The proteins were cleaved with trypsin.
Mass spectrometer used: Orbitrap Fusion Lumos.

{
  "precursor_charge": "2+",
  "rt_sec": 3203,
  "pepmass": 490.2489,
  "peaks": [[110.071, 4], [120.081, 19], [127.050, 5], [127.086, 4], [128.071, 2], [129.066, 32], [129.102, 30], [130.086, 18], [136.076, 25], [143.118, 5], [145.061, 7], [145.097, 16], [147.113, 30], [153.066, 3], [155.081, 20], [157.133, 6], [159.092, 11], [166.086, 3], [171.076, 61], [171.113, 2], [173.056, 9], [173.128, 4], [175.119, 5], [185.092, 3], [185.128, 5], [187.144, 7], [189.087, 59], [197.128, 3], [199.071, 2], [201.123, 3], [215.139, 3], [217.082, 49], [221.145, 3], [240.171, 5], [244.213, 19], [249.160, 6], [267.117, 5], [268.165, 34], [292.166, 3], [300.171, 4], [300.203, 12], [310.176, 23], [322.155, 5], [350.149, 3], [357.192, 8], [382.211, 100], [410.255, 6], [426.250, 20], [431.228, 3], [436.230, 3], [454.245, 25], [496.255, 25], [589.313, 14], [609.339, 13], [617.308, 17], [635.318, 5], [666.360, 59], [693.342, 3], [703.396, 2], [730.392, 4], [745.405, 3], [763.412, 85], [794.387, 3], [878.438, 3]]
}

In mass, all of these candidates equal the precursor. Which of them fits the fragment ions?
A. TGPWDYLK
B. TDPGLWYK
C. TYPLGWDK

Option B.

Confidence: high, 99%
Marked peaks:
PG-28 internal: 127.086
y1-18: 129.102
y1-17: 130.086
immonium Y: 136.076
GL-28 internal: 143.118
y1: 147.113
PG internal: 155.081
immonium W: 159.092
GL internal: 171.113
a2: 189.087
b2-18: 199.071
b2: 217.082
PGL internal: 268.165
y2-18: 292.166
LW internal: 300.171
y2: 310.176
WY-28 internal: 322.155
WY internal: 350.149
GLW internal: 357.192
y6^2: 382.211
PGLW internal: 454.245
y3: 496.255
y4: 609.339
PGLWY internal: 617.308
y5: 666.360
y6: 763.412
y7: 878.438